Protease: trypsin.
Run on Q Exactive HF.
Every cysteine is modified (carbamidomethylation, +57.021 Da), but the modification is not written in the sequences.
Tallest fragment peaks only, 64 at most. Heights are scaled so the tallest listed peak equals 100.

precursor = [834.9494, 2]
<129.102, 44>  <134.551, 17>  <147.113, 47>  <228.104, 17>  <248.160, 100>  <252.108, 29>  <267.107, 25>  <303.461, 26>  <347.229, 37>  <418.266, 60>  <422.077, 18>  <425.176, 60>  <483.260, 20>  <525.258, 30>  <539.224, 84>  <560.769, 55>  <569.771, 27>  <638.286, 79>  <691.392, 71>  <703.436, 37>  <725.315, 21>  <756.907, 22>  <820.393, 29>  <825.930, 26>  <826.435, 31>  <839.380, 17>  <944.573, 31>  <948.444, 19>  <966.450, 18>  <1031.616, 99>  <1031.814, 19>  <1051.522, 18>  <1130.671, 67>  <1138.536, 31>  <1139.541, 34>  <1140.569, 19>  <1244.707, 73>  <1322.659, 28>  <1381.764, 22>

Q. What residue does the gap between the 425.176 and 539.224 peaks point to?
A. Subtraction gives 114.048, which matches the residue mass of asparagine (N) (114.043).

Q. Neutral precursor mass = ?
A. Subtract 1.00728 from the m/z and multiply the result by 2: 1667.884 Da.

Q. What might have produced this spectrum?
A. SAEHNVSLQTALAVTK
ID confidence: 99%

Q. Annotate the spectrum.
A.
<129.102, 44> [y1-H2O]  <134.551, 17> [?]  <147.113, 47> [y1]  <228.104, 17> [?]  <248.160, 100> [y2]  <252.108, 29> [HN internal]  <267.107, 25> [EH internal]  <303.461, 26> [?]  <347.229, 37> [y3]  <418.266, 60> [y4]  <422.077, 18> [?]  <425.176, 60> [b4]  <483.260, 20> [?]  <525.258, 30> [b10-H2O 2+]  <539.224, 84> [b5]  <560.769, 55> [b11-H2O 2+]  <569.771, 27> [b11 2+]  <638.286, 79> [b6]  <691.392, 71> [y13 2+]  <703.436, 37> [y7]  <725.315, 21> [b7]  <756.907, 22> [?]  <820.393, 29> [b8-H2O]  <825.930, 26> [p-H2O 2+]  <826.435, 31> [p-NH3 2+]  <839.380, 17> [?]  <944.573, 31> [y9]  <948.444, 19> [b9-H2O]  <966.450, 18> [b9]  <1031.616, 99> [y10]  <1031.814, 19> [?]  <1051.522, 18> [?]  <1130.671, 67> [y11]  <1138.536, 31> [b11]  <1139.541, 34> [b11 iso1]  <1140.569, 19> [?]  <1244.707, 73> [y12]  <1322.659, 28> [b13]  <1381.764, 22> [y13]

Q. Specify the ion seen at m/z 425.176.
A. The ion observed at m/z 425.176 is b4. It represents the first 4 residues (SAEH), charge 1+.